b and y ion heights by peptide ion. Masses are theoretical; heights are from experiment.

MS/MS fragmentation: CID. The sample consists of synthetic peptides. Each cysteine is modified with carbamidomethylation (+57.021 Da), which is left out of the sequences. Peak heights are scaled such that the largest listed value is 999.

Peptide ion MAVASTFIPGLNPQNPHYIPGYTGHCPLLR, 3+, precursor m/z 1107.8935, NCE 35
• "373.190","5" <b4>
• "398.218","2" <y6++>
• "401.287","1" <y3>
• "426.729","1" <y7++>
• "460.222","2" <b5>
• "477.253","3" <y8++>
• "498.340","5" <y4>
• "558.785","2" <y9++>
• "561.270","3" <b6>
• "587.295","2" <y10++>
• "635.822","23" <y11++>
• "658.370","6" <y5>
• "692.364","8" <y12++>
• "708.339","12" <b7>
• "773.895","3" <y13++>
• "795.429","4" <y6>
• "821.423","43" <b8>
• "852.451","7" <y7>
• "888.448","2" <b17++>
• "890.951","34" <y15++>
• "918.475","3" <b9>
• "947.973","14" <y16++>
• "953.499","55" <y8>
• "975.497","6" <b10>
• "1012.002","4" <y17++>
• "1026.522","10" <b19++>
• "1060.528","64" <y18++>
• "1088.581","17" <b11>
• "1116.562","2" <y9>
• "1117.550","9" <y19++>
• "1173.583","6" <y10>
• "1174.092","6" <y20++>
• "1185.091","5" <b22++>
• "1202.603","44" <y21++>
• "1202.624","44" <b12>
• "1235.615","2" <b23++>
• "1251.129","999" <y22++>
• "1270.636","41" <y11>
• "1299.677","7" <b13>
• "1307.671","168" <y23++>
• "1332.655","3" <b25++>
• "1383.720","10" <y12>
• "1412.670","5" <b26++>
• "1461.197","1" <b27++>
• "1475.245","58" <y26++>
• "1510.764","23" <y27++>
• "1517.739","2" <b28++>
• "1541.778","8" <b15>
• "1546.783","4" <y13>
• "1560.298","5" <y28++>
• "1638.831","1" <b16>
• "1683.842","1" <y14>
• "1775.890","1" <b17>
• "1780.895","6" <y15>
• "1894.938","1" <y16>
• "1938.953","1" <b18>

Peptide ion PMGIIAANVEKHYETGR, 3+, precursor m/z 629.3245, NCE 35
• "175.119","5" <y1>
• "229.101","66" <b2>
• "232.140","5" <y2>
• "286.122","66" <b3>
• "313.151","20" <y5++>
• "333.188","60" <y3>
• "381.680","60" <y6++>
• "399.206","105" <b4>
• "462.231","48" <y4>
• "510.249","44" <y8++>
• "512.290","68" <b5>
• "559.783","77" <y9++>
• "562.810","65" <b11++>
• "583.327","119" <b6>
• "616.805","271" <y10++>
• "625.294","25" <y5>
• "652.323","83" <y11++>
• "654.364","38" <b7>
• "687.842","290" <y12++>
• "712.871","77" <b13++>
• "744.384","637" <y13++>
• "762.353","126" <y6>
• "777.393","102" <b14++>
• "800.926","130" <y14++>
• "827.917","58" <b15++>
• "829.436","999" <y15++>
• "856.427","63" <b16++>
• "867.476","47" <b9>
• "890.448","37" <y7>
• "894.957","190" <y16++>
• "996.518","33" <b10>
• "1019.490","27" <y8>
• "1118.559","3" <y9>
• "1124.613","17" <b11>
• "1232.602","2" <y10>
• "1303.639","3" <y11>
• "1374.676","9" <y12>

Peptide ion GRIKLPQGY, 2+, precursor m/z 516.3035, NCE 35
• "182.081","60" <y1>
• "214.130","79" <b2>
• "228.158","5" <b4++>
• "239.103","58" <y2>
• "284.700","9" <b5++>
• "327.214","57" <b3>
• "333.227","46" <b6++>
• "353.200","8" <y6++>
• "367.161","56" <y3>
• "397.256","414" <b7++>
• "409.742","6" <y7++>
• "425.767","317" <b8++>
• "455.309","362" <b4>
• "464.214","917" <y4>
• "487.793","23" <y8++>
• "568.393","999" <b5>
• "577.298","202" <y5>
• "665.446","86" <b6>
• "705.393","60" <y6>
• "793.504","61" <b7>
• "818.477","84" <y7>
• "850.526","35" <b8>
• "974.578","1" <y8>

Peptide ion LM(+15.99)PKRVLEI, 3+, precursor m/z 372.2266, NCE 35
• "132.102","100" <y1>
• "261.127","179" <b2>
• "261.145","179" <y2>
• "321.691","5" <b5++>
• "358.180","5" <b3>
• "427.768","999" <b7++>
• "427.777","999" <y7++>
• "473.297","1" <y4>
• "492.289","980" <b8++>
• "501.294","323" <y8++>
• "629.398","4" <y5>
• "642.376","1" <b5>
• "741.444","2" <b6>
• "757.493","1" <y6>
• "854.528","1" <b7>
• "854.546","1" <y7>

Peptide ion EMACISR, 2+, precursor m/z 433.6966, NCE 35
• "175.119","86" <y1>
• "261.090","37" <b2>
• "262.151","999" <y2>
• "268.136","57" <y4++>
• "303.655","316" <y5++>
• "332.127","22" <b3>
• "369.175","4" <y6++>
• "375.235","619" <y3>
• "492.158","4" <b4>
• "535.266","195" <y4>
• "605.242","10" <b5>
• "606.303","153" <y5>
• "692.274","6" <b6>
• "737.343","1" <y6>

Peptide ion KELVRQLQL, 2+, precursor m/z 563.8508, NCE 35
• "258.145","62" <b2>
• "260.160","54" <y2>
• "313.703","4" <b5++>
• "329.206","1" <y5++>
• "371.229","39" <b3>
• "373.245","15" <y3>
• "377.732","15" <b6++>
• "378.740","8" <y6++>
• "434.274","123" <b7++>
• "435.282","8" <y7++>
• "470.297","60" <b4>
• "498.303","999" <b8++>
• "501.303","22" <y4>
• "626.398","70" <b5>
• "657.404","188" <y5>
• "754.457","51" <b6>
• "756.473","157" <y6>
• "867.541","285" <b7>
• "869.557","363" <y7>
• "995.600","19" <b8>
• "998.599","387" <y8>